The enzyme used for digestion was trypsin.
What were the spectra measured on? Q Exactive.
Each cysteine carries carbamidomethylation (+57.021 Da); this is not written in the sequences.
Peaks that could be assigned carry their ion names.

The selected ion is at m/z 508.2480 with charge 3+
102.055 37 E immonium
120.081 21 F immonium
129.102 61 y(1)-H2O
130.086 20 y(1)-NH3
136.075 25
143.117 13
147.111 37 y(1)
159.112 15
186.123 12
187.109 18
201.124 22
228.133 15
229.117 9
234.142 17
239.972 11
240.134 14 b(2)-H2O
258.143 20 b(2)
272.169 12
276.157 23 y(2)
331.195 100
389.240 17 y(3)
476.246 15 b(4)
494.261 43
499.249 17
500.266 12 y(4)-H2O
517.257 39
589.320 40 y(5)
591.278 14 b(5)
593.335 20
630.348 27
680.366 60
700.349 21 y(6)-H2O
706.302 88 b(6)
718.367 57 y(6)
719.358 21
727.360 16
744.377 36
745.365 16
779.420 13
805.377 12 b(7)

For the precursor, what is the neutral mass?
With 1.00728 as the proton mass, (m/z − 1.00728) × 3 = 1521.722 Da.

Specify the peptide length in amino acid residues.
Its length is 13 residues.

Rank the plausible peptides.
{"KEFADDVEAEIEK": 0.99}

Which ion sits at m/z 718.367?
For m/z 718.367, the assignment is y(6): the last 6 residues (EAEIEK), charge 1+.

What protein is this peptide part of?
Protein LiaH (liaH, O32201), residues 196 to 208.